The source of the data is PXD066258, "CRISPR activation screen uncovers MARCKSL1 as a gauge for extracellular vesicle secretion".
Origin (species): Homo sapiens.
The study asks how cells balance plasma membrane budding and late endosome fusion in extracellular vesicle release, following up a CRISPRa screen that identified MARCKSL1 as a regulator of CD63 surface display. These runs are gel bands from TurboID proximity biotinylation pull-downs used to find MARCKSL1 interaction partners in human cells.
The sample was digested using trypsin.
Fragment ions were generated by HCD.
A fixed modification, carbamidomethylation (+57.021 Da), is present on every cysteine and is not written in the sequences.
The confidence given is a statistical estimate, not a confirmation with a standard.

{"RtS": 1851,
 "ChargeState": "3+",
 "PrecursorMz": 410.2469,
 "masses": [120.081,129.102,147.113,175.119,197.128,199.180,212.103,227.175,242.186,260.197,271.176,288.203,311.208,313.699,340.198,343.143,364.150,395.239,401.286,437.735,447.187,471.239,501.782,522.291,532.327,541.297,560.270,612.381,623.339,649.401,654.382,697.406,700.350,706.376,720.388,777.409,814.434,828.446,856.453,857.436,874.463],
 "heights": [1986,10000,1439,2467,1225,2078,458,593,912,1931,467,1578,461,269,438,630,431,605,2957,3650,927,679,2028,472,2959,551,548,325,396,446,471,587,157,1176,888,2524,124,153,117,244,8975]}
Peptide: LLKPGGMMLLR
Match confidence: 99%
Not ruled out: nothing close
Molecular formula: C55H101N15O12S2
Calculated mass: 1227.7196 Da
Cleavages seen: 8 of 10
Protein match: tRNA N(3)-cytidine methyltransferase METTL2A (METTL2A, Q96IZ6)
Protein positions: 281-291
Organism: Homo sapiens
Residues whose order the peaks leave open: G6-M7
Matched peaks: [(175.119, "y1"), (199.180, "a2"), (212.103, "internal PGG"), (227.175, "b2"), (242.186, "internal LK"), (271.176, "y2-NH3"), (288.203, "y2"), (340.198, "b7-H2O^2+"), (343.143, "internal PGGM"), (401.286, "y3"), (437.735, "y8^2+"), (501.782, "y9^2+"), (532.327, "y4"), (697.406, "b7"), (720.388, "y6"), (777.409, "y7"), (828.446, "b8"), (857.436, "y8-NH3"), (874.463, "y8")]